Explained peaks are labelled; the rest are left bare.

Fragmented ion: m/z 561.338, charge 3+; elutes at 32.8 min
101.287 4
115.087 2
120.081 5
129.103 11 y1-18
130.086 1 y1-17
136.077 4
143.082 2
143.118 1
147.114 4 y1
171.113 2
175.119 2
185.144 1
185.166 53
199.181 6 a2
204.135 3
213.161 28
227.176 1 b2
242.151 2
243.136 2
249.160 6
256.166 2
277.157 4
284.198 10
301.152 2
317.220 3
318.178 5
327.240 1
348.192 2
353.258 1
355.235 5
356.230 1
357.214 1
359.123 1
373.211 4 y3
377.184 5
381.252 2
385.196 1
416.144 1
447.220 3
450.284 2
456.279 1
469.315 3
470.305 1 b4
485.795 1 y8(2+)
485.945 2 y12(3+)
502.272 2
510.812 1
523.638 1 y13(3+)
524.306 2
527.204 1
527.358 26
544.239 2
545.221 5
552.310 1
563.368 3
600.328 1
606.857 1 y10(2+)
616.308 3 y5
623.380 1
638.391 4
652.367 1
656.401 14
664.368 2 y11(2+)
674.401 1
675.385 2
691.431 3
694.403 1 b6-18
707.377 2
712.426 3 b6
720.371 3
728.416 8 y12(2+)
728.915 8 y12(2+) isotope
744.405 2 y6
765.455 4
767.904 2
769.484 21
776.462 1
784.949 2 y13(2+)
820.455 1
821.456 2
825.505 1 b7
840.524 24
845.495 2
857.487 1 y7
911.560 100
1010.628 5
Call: LLKDLELLKGWPEK (very likely, 90%)
Modified residues: none
Monoisotopic mass: 1680.9814 Da
Backbone bonds with an ion: 10 of 13
Observed mass: 1680.992 Da

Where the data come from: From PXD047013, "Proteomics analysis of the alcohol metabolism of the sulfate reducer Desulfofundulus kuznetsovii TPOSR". The sample was taken from Desulfofundulus sp. TPOSR. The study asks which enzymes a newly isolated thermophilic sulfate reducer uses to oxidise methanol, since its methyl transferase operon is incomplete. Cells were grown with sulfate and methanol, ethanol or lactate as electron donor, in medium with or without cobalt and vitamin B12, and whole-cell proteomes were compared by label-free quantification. Sample conditions: strain: TPOSR (DSM 110707); genome: GCF_011393055.1; material: cells; treatment: lactate (20 mM) as electron donor; time: mid-exponential phase. Digested with trypsin. MS instrument: Orbitrap Exploris 480 | fragmentation: HCD.